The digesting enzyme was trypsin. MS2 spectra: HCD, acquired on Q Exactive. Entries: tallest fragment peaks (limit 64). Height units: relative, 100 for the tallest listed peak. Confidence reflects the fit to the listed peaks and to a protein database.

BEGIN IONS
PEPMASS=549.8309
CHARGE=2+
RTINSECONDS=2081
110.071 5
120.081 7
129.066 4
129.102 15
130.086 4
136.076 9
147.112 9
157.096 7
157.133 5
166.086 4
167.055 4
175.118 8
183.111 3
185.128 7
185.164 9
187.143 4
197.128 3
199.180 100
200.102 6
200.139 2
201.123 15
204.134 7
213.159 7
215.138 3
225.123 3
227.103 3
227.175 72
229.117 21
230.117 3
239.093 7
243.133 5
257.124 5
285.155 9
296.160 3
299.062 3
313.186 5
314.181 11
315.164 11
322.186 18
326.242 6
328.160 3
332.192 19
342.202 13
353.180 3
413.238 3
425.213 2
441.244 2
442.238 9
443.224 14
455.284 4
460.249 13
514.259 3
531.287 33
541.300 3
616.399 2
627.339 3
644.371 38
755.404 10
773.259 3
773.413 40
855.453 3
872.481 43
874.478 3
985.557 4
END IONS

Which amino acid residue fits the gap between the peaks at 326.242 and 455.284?
Taking the difference yields 129.042, in agreement with glutamate (E), residue mass 129.043.

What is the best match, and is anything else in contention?
#1 LLVELAQQGK: 0.99

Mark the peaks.
129.10 -> y1-H2O; 130.09 -> y1-NH3; 147.11 -> y1; 157.13 -> int. LA-CO; 185.13 -> int. LA; 185.16 -> int. LV-CO; 199.18 -> a2; 200.10 -> int. AQ; 201.12 -> int. VE-CO; 204.13 -> y2; 213.16 -> int. LV; 215.14 -> int. EL-CO; 225.12 -> int. EL-H2O; 227.18 -> b2; 229.12 -> int. VE; 243.13 -> int. EL; 257.12 -> int. QQ; 313.19 -> int. LAQ; 314.18 -> y3-H2O; 315.16 -> y3-NH3; 326.24 -> b3; 328.16 -> int. AQQ; 332.19 -> y3; 342.20 -> int. LVE; 413.24 -> int. VELA; 441.24 -> int. LAQQ; 442.24 -> y4-H2O; 443.22 -> y4-NH3; 455.28 -> b4; 460.25 -> y4; 514.26 -> y5-NH3; 531.29 -> y5; 627.34 -> y6-NH3; 644.37 -> y6; 755.40 -> y7-H2O; 773.41 -> y7; 855.45 -> y8-NH3; 872.48 -> y8; 985.56 -> y9

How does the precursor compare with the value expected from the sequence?
The error is +2.5 ppm relative to the theoretical m/z of 549.8295.

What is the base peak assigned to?
It is a2 at m/z 199.180: the first 2 residues (LL), charge 1+, minus CO.